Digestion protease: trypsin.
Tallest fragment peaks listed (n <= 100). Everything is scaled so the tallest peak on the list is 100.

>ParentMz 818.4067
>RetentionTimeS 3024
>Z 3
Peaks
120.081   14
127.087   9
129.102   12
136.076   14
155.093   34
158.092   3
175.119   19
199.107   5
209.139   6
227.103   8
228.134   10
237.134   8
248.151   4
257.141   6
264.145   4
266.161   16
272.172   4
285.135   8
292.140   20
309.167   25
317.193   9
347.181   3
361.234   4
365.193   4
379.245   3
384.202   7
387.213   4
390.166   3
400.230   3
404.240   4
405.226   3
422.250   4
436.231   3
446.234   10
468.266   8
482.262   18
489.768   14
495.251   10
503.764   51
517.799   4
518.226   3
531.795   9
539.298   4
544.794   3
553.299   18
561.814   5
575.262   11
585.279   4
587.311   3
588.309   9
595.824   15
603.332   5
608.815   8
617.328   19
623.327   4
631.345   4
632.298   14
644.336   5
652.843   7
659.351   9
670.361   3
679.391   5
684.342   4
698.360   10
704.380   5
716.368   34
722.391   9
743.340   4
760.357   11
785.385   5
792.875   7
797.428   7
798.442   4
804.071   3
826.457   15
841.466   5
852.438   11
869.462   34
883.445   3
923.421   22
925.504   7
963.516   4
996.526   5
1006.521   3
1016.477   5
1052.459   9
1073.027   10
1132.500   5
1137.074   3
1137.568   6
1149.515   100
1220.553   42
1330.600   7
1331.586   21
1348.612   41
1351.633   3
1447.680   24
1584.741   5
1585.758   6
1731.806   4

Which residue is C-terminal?
Arginine, symbol R.

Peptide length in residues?
21 residues.

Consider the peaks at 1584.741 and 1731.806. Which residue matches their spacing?
Difference 147.065, in line with phenylalanine (F) (residue mass 147.068).

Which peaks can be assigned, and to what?
y1 = 175.119 | y3 = 317.193 | y4 = 446.234 | y6 = 632.298 | y7 = 760.357 | y8 = 923.421 | y9 = 1052.459 | y10 = 1149.515 | y10++ = 575.262 | y11 = 1220.553 | y12 = 1348.612 | y13 = 1447.680 | y14 = 1584.741 | y14++ = 792.875 | y15 = 1731.806 | y18++ = 1016.477 | y19++ = 1073.027 | b2 = 309.167 | b3 = 422.250 | b5 = 623.327 | b6 = 722.391 | b7 = 869.462 | b8 = 1006.521 | b8++ = 503.764 | b9++ = 553.299 | b10++ = 617.328 | b11++ = 652.843 | y1-NH3 = 158.092 | y9-NH3++ = 518.226 | y12-H2O = 1330.600 | y12-NH3 = 1331.586 | b2-NH3 = 292.140 | b3-H2O = 404.240 | b3-NH3 = 405.226 | b6-H2O = 704.380 | b7-NH3 = 852.438 | b8-NH3++ = 495.251 | b10-NH3++ = 608.815 | b11-NH3++ = 644.336 | a7 = 841.466 | internal-PE-CO = 199.107 | internal-HV-CO = 209.139 | internal-PE = 227.103 | internal-IN = 228.134 | internal-HV = 237.134 | internal-FH-CO = 257.141 | internal-FH = 285.135 | internal-HVQ = 365.193 | internal-VFH = 384.202 | internal-PEY = 390.166 | internal-HVQA = 436.231 | imm. F = 120.081 | imm. Y = 136.076 | y14 isotope = 1585.758

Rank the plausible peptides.
HK[+43.0058]INSVFHVQAPEYQGEEAAR [0.85]

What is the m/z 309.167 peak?
mz=309.167; ion=b2; description=the first 2 residues (HK), charge 1+